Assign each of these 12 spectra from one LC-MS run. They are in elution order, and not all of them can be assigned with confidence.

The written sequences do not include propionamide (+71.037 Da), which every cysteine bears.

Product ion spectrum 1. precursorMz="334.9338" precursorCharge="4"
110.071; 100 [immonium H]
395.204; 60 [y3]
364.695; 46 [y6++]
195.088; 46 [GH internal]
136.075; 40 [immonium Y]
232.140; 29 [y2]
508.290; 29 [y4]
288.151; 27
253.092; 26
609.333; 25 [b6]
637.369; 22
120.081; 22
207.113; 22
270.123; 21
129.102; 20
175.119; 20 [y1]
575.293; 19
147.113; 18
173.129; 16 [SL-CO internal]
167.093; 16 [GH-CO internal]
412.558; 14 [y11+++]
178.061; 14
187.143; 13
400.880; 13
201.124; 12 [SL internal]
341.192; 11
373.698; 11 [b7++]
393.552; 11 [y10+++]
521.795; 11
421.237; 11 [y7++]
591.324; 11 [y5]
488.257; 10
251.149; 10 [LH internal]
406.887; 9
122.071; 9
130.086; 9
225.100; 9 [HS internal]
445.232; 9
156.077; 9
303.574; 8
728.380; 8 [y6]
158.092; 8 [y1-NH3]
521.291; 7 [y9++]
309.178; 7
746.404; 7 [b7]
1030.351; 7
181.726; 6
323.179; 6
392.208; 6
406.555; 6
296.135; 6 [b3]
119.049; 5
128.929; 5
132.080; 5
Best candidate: TGHSLLHT(-h2o)LYGR
Probability correct: 85%
Competing matches: nothing close
Backbone bonds with an ion: 10 of 11
Protein's organism: Bos taurus
Residues whose order the peaks leave open: S4-L5

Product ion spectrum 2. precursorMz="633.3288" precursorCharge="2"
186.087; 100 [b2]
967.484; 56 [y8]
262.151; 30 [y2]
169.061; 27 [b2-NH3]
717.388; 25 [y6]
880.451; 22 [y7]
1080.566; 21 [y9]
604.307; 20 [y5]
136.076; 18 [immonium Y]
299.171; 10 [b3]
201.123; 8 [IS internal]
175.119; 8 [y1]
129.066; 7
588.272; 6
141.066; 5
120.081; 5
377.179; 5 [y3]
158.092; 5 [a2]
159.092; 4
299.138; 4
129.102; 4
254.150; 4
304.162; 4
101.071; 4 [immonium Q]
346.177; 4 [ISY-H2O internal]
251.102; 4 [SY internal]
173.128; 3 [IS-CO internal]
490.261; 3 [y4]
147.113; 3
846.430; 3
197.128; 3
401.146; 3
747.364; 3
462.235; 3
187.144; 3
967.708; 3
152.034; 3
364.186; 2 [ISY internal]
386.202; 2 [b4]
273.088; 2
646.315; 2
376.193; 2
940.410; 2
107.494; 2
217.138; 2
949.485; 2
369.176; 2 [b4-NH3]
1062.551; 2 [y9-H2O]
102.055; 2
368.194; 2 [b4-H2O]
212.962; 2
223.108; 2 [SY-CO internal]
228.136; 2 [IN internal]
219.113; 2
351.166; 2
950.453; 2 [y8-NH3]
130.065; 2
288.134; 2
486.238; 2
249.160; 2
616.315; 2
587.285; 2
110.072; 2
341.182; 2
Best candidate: GQISYINLN(deam)SR
Probability correct: 98%
Competing matches: nothing close
Backbone bonds with an ion: 9 of 10
Protein's organism: Bos taurus
Residues whose order the peaks leave open: G1-Q2

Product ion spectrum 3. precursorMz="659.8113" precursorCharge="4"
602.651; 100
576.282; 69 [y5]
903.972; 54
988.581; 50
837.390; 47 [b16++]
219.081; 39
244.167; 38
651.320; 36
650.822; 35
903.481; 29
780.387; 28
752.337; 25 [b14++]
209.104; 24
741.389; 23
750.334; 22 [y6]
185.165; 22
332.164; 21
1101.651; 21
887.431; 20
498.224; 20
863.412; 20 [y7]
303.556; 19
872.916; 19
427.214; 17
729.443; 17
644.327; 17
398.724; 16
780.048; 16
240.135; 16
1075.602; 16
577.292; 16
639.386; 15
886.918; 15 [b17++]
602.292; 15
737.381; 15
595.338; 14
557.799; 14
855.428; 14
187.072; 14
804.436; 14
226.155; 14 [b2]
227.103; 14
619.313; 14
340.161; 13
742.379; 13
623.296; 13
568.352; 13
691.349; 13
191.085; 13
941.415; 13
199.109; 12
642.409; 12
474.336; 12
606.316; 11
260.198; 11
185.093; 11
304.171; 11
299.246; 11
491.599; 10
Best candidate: KPPDADGCLHADPDLGVLCPTGCK isolated at M+1
Probability correct: 90%
Competing matches: nothing close
Backbone bonds with an ion: 6 of 23
Protein's organism: Bos taurus
Residues whose order the peaks leave open: K1-P2, P3-D14, L15-G16, P20-K24

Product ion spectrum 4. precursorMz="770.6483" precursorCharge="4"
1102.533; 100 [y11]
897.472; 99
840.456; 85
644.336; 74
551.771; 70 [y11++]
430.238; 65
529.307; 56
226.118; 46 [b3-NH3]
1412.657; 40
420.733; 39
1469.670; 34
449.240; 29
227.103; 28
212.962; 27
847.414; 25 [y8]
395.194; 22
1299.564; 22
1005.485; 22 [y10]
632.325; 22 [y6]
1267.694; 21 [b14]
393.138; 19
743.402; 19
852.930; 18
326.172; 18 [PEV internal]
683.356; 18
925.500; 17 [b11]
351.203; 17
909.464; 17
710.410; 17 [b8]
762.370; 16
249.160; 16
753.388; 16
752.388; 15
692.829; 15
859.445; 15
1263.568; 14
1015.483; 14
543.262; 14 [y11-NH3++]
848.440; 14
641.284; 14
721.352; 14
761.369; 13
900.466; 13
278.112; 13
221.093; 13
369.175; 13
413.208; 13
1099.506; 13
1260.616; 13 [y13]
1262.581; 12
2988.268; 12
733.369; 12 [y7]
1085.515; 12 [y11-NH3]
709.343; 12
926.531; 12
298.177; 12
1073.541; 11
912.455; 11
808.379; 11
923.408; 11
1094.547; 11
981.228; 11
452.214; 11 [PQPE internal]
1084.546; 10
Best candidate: GGKPGLTVAGSIQTPQPEVSAPSANTEGLEGK isolated at M+2
Probability correct: 80%
Competing matches: GGKPGLTVAGSIQTPQ(deam)PEVSAPSANTEGLEGK isolated at M+1 (prob. 5%)
Protein's organism: Bos taurus

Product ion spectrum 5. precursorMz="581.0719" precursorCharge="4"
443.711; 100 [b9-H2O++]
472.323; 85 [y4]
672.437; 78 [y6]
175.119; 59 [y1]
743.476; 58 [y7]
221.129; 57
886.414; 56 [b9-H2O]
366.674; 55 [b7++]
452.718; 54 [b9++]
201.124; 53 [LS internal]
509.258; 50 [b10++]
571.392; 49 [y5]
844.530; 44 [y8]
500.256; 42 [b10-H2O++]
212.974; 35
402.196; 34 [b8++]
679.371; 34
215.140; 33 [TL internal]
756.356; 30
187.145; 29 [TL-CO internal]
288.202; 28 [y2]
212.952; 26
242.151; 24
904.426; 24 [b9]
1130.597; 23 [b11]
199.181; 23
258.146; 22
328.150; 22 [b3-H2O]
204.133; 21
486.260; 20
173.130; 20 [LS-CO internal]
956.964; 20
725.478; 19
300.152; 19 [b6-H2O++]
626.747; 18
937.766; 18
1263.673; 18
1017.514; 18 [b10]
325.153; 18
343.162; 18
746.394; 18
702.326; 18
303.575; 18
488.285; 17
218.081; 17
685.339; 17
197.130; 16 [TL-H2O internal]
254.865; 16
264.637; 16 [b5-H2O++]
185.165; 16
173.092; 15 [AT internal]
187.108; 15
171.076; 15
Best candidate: HAHLSADATLLTSGTTATVALLR isolated at M+1
Probability correct: 99%
Competing matches: nothing close
Backbone bonds with an ion: 12 of 22
Protein's organism: Bos taurus
Residues whose order the peaks leave open: H1-D7, T12-T15, A20-L21

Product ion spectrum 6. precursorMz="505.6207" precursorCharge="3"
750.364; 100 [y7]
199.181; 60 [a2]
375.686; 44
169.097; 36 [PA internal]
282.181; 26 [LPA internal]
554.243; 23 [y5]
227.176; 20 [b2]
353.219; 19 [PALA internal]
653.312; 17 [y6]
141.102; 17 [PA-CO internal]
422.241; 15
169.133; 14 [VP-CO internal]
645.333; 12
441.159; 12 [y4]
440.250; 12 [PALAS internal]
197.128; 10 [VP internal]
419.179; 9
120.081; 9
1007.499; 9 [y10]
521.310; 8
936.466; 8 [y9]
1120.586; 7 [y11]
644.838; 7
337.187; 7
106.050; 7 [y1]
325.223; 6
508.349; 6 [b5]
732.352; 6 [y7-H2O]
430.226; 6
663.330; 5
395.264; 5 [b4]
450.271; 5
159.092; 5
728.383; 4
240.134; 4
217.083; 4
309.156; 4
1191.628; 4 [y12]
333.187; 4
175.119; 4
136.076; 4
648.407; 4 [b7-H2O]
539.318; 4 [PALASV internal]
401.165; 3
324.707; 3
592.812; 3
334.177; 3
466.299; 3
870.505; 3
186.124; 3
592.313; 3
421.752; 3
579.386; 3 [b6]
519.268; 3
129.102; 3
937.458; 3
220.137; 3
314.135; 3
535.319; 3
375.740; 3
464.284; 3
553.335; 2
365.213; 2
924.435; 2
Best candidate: LLPALASVPVLPSES with a sodium ion in place of a proton (+21.982 Da); the site is not settled
Probability correct: 90%
Competing matches: nothing close
Protein's organism: Bos taurus

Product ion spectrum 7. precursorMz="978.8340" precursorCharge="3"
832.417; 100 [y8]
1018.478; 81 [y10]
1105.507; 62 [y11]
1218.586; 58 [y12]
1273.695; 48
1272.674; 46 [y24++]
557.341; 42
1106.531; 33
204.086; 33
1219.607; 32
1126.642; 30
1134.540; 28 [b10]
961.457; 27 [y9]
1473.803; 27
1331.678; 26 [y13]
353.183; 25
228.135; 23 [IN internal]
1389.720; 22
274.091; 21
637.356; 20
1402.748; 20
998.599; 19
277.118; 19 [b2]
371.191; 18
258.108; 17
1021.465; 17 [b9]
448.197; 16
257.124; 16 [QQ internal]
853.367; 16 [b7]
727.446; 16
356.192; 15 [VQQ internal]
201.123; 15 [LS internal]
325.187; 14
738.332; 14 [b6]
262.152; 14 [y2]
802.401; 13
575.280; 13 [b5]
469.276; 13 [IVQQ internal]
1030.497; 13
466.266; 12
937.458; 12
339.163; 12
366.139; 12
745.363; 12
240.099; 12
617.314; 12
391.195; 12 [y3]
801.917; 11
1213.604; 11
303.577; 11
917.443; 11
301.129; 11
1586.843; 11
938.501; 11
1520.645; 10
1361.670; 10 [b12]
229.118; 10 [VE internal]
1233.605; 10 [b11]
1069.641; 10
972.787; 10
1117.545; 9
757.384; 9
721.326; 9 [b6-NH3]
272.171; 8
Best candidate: FEINAYDPAIVQQLILSGEPSSAVESR isolated at M+1
Probability correct: 98%
Competing matches: nothing close
Backbone bonds with an ion: 17 of 26
Protein's organism: Bos taurus
Residues whose order the peaks leave open: F1-E2, N4-A5, P8-A9, Q13-L14, P20-V24, S26-R27

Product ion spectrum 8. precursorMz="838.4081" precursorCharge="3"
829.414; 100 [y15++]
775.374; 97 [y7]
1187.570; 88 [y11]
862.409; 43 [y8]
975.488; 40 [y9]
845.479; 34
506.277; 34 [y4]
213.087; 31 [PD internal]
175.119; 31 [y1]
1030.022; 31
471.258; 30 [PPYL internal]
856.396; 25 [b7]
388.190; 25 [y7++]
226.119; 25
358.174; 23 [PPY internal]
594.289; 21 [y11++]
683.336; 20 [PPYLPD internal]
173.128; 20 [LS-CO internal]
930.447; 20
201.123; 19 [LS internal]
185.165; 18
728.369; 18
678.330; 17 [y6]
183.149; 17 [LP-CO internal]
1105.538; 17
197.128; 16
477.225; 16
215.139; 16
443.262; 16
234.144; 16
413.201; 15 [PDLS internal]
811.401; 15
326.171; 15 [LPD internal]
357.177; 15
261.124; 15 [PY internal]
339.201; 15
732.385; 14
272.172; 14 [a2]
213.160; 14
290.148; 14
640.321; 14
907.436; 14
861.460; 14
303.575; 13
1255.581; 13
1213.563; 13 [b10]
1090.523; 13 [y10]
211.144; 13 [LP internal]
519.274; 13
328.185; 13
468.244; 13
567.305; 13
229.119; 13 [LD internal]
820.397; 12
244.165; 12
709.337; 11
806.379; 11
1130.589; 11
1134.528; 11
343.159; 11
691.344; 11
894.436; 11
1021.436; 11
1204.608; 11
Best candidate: WLDTPGWPPYLPDLSPGDSLMR
Probability correct: 90%
Competing matches: nothing close
Backbone bonds with an ion: 10 of 21
Residues whose order the peaks leave open: W1-W7, P8-Y10, G17-D18, S19-M21

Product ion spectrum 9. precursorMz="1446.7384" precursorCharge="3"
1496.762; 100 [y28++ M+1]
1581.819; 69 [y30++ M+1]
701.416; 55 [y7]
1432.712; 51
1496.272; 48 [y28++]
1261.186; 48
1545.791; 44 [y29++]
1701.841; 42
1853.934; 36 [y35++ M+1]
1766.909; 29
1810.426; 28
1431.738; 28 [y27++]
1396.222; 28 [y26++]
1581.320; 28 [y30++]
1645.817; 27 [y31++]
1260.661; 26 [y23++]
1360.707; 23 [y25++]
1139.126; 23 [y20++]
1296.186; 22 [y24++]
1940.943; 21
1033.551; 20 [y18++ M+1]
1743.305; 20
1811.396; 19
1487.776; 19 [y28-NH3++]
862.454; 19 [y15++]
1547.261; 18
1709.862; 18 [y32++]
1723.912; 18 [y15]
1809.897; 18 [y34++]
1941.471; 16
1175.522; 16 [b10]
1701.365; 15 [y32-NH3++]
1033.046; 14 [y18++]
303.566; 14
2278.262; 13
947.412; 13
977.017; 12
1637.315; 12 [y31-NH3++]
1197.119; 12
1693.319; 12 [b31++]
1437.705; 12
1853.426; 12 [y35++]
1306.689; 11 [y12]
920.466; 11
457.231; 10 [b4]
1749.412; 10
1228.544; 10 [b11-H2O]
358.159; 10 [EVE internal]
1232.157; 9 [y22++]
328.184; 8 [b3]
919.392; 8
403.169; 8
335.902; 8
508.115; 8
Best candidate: VEVECSSLQEAVEAAEAGADLVLLDNFRPEELHPTAATLK isolated at M+2
Probability correct: 98%
Competing matches: nothing close
Backbone bonds with an ion: 21 of 39
Protein's organism: Bos taurus
Residues whose order the peaks leave open: V1-V3, S7-L8, A19-D20, L21-V22, L23-D25, N26-R28, P29-E31, L32-H33, P34-K40

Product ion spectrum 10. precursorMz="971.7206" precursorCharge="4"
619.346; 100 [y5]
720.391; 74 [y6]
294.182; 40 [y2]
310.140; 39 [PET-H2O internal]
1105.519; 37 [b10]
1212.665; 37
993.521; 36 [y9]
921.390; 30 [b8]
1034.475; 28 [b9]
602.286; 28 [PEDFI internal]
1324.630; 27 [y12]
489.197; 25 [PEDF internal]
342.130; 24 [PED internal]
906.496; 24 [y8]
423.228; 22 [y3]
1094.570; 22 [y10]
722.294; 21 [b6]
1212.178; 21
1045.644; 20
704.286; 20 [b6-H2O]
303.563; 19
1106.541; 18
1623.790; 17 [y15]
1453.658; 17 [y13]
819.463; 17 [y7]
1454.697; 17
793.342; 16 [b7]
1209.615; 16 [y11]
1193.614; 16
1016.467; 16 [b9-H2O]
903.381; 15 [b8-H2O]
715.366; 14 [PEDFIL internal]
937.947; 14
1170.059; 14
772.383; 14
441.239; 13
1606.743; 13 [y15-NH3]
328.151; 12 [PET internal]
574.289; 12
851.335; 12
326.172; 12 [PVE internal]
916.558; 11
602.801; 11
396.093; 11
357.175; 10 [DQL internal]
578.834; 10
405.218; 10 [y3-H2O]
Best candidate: SYDDQLAQIAPETLPEDFILGIEDDTSSVTPVEFK isolated at M+1
Probability correct: 99%
Competing matches: nothing close
Backbone bonds with an ion: 17 of 34
Protein's organism: Bos taurus
Residues whose order the peaks leave open: S1-L6, P11-L20, G21-I22, P31-V32, F34-K35

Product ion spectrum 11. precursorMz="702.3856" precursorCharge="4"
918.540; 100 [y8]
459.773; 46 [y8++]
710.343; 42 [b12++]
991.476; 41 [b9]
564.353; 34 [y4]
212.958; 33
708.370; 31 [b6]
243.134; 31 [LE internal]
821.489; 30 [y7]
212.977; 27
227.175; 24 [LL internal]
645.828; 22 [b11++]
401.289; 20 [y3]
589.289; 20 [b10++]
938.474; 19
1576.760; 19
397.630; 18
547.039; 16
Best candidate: LVHTQEPGEWLELLLEPGSLYILR isolated at M+1
Probability correct: 90%
Competing matches: nothing close
Backbone bonds with an ion: 9 of 23
Protein's organism: Bos taurus
Residues whose order the peaks leave open: L1-E6, P7-E9, L13-E16, G18-L20, I22-R24

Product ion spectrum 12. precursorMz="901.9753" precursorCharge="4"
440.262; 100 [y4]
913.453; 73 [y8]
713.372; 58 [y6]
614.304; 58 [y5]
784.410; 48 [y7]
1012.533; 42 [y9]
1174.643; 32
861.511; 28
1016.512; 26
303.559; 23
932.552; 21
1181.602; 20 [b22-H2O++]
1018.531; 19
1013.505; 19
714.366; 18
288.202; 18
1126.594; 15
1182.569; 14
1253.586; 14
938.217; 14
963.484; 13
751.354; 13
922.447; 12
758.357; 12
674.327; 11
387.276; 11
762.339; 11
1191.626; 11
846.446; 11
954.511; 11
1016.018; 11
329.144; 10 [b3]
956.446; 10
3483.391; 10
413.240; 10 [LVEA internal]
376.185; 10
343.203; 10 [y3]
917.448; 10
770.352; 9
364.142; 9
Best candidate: AEQGPVVDTVLALLEKLEEEESVLVEAVCPPAR isolated at M+1
Probability correct: 80%
Competing matches: AEQ(deam)GPVVDTVLALLEKLEEEESVLVEAVCPPAR (prob. 10%)
Protein's organism: Bos taurus

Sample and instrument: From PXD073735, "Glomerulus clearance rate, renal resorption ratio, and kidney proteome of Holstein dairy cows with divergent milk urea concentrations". The sample was obtained from Bos taurus. Sample details: strain: German Holstein; material: kidney cortex and medulla; medium: total mixed ration, 15% crude protein. Enzyme: trypsin. The spectra were recorded on Q Exactive HF.